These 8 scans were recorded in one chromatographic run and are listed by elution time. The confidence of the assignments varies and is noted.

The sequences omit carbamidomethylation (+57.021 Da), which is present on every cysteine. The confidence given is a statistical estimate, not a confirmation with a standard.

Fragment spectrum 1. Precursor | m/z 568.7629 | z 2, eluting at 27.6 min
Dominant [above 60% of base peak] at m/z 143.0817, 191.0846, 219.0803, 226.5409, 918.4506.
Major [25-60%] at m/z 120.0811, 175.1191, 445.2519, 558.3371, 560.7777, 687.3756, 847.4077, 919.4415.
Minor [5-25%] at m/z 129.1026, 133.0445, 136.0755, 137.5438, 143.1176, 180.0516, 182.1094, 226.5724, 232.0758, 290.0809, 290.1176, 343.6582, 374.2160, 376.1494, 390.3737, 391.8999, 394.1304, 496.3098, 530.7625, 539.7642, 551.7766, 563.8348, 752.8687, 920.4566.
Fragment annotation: imm(C(cam)) = 133.04 | internal AA = 143.08 | y1+ = 175.12 | a2+ = 191.08 | b2+ = 219.08 | internal AC = 232.08 | internal CE = 290.08 | b3+ = 290.12 | y3+ = 374.22 | y4+ = 445.25 | y5+ = 558.34 | y6+ = 687.38 | y7+ = 847.41 | y8+ = 918.45
Likeliest peptide: SMACELAAQR (0.99)

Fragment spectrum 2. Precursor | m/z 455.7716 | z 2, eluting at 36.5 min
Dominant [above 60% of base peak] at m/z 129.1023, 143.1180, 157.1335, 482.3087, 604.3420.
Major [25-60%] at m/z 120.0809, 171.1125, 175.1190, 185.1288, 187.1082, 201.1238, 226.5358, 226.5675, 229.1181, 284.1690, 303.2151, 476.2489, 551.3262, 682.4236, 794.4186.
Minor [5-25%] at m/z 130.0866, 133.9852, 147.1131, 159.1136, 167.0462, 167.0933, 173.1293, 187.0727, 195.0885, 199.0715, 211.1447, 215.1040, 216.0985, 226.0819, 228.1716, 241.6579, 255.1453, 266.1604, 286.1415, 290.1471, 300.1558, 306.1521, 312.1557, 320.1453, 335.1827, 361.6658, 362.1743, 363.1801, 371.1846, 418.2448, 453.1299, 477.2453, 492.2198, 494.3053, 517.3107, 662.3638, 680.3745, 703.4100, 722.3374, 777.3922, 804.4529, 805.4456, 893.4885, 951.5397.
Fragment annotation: y1+ = 175.12 | a2+ = 201.12 | b2+ = 229.12 | y4++ = 241.66 | y2-NH3+ = 255.15 | b3-H2O+ = 312.16 | y4+ = 482.31 | y6+ = 682.42
Likeliest peptide: VETVPIPR (0.85)
Likely also present: VAIADVNEGPLHK (3+, m/z 454.92): y1+ = 147.11 | b2+ = 171.11 | y2+ = 284.17 | y4+ = 494.31 | y5+ = 551.33 | y6+ = 680.37 | y7+ = 794.42 | y8+ = 893.49

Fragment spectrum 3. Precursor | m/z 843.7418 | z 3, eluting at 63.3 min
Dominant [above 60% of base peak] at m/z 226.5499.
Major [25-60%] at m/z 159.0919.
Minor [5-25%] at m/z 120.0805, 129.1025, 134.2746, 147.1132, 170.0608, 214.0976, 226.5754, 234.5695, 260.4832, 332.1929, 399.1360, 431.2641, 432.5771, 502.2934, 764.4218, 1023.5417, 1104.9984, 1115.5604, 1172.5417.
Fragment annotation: y1-H2O+ = 129.10 | y1+ = 147.11 | imm(W) = 159.09 | y3+ = 332.19 | b3-NH3+ = 399.14 | y4+ = 431.26 | y5+ = 502.29 | y7+ = 764.42 | y9+ = 1023.54
Likeliest peptide: WNDGQDEEKKLYCVYVAVGQK (0.90)

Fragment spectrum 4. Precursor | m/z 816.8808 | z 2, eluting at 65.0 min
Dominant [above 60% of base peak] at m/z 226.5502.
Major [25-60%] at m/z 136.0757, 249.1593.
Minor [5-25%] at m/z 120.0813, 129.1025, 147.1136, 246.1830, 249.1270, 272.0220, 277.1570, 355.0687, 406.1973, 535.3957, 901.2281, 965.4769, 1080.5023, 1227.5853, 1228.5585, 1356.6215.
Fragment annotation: imm(F) = 120.08 | y1-H2O+ = 129.10 | imm(Y) = 136.08 | y1+ = 147.11 | y2+ = 246.18 | a2+ = 249.16 | b2+ = 277.16 | b3+ = 406.20 | y9+ = 965.48 | y10+ = 1080.50 | y11+ = 1227.59 | y12+ = 1356.62
Likeliest peptide: YIEFDSSNSSAWVK (0.90)

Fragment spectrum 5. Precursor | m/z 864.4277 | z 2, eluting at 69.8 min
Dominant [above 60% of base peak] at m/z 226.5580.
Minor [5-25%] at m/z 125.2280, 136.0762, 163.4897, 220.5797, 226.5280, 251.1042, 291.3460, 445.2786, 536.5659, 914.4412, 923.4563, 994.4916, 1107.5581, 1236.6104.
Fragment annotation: imm(Y) = 136.08 | y5+ = 445.28 | y9+ = 923.46 | y10+ = 994.49 | y11+ = 1107.56 | y12+ = 1236.61
Likeliest peptide: AASYVELAYEADGGAIK (0.90)

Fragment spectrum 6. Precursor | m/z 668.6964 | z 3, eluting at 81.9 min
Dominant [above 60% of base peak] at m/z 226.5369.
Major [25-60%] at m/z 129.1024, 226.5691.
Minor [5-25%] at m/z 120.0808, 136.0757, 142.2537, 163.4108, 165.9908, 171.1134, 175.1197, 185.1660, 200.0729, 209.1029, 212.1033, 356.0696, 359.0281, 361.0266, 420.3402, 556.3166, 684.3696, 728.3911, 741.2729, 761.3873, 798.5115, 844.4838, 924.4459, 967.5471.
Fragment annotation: imm(Y) = 136.08 | y1+ = 175.12 | y5+ = 684.37 | y12++ = 728.39 | b7+ = 761.39 | b8+ = 924.45 | y8+ = 967.55
Likeliest peptide: KVGYTPDYIGLLQHIMR (0.90)

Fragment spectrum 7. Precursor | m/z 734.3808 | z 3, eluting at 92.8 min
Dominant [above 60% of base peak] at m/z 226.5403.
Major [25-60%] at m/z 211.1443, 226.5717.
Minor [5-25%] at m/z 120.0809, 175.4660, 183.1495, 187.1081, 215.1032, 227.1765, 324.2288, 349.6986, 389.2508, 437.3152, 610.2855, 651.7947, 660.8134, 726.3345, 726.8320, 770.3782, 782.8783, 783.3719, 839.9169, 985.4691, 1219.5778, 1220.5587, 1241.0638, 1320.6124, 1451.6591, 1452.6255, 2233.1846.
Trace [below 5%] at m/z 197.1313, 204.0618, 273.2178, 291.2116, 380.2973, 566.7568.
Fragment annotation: imm(F) = 120.08 | a2+ = 187.11 | b2+ = 215.10 | internal PLI = 324.23 | y3+ = 389.25 | internal PLIL = 437.32 | y10++ = 610.29 | y11++ = 660.81 | y12++ = 726.33 | y12++ iso1 = 726.83 | y6+ = 770.38 | y13++ = 782.88 | y8+ = 985.47 | y10+ = 1219.58 | y11+ = 1320.61 | y12+ = 1451.66
Likeliest peptide: VDVPLILMTSFNTHEDTLR (0.90)

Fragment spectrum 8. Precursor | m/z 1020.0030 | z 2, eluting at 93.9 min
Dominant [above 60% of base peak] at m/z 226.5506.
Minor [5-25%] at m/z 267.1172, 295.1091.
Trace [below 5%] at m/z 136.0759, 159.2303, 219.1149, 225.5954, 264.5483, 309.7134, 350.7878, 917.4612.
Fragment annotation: imm(Y) = 136.08 | a2+ = 267.12 | b2+ = 295.11 | y8+ = 917.46
Likeliest peptide: YMASGPVVAM(+15.99)VWEGLDAVK (0.50); else YM(+15.99)ASGPVVAMVWEGLDAVK (0.05)

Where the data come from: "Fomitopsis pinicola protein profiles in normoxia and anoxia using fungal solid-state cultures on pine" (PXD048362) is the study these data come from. Material from Fomitopsis pinicola was analysed. Shotgun proteomics compared the brown-rot fungus Fomitopsis pinicola grown in solid-state culture on pine wood under normoxia (air) and anoxia (nitrogen). The aim was to characterise the molecular changes, including wood-degrading enzymes, induced by each atmosphere. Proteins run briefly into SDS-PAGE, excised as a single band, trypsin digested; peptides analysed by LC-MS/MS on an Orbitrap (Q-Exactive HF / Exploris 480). Proteolysis was carried out with trypsin. The measurements were made on Orbitrap Exploris 480.